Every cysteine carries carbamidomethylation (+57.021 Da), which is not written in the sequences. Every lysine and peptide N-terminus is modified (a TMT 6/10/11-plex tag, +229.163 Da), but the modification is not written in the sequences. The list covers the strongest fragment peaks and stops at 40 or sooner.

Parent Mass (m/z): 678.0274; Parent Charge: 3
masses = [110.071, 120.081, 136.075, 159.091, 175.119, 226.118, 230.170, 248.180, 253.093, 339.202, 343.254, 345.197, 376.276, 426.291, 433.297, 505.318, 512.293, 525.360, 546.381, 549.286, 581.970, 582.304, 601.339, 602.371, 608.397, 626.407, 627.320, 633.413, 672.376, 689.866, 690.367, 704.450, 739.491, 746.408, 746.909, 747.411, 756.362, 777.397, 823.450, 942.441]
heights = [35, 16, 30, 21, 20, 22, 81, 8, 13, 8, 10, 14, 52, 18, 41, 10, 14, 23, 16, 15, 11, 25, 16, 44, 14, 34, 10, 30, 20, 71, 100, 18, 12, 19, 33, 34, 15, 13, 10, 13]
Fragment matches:
  175.12 y1 +R
  512.29 y4 +ISH
  627.32 y5 +D
  756.36 y6 +E
  942.44 y7 +W
  426.29 b2 +PV
  525.36 b3 +V
  626.41 b4 +T
  739.49 b5 +L
  608.40 b4-H2O
  110.07 H immonium
  136.08 Y immonium
  159.09 W immonium
  230.17 whole tag
Best hit: PVVTLTSYWEDISHR - near certain
Modified residues: only the fixed ones; Chemical formula: C90[13C]4H143N22[15N]O27; Error: -1.2 ppm; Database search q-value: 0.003; Neutral mass: 2031.060 Da; Residues whose order the peaks leave open: P1-V2, T6-Y8, I12-H14

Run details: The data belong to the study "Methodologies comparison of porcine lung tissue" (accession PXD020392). organism=Sus scrofa domesticus. Recorded for this sample: material: lung tissue; tmt mix: control and hydrogen sulfide inhalation lung samples; fraction: fraction 4. Digestion of the proteins employed trypsin. Fragmentation by HCD; spectra measured on Orbitrap Fusion Lumos.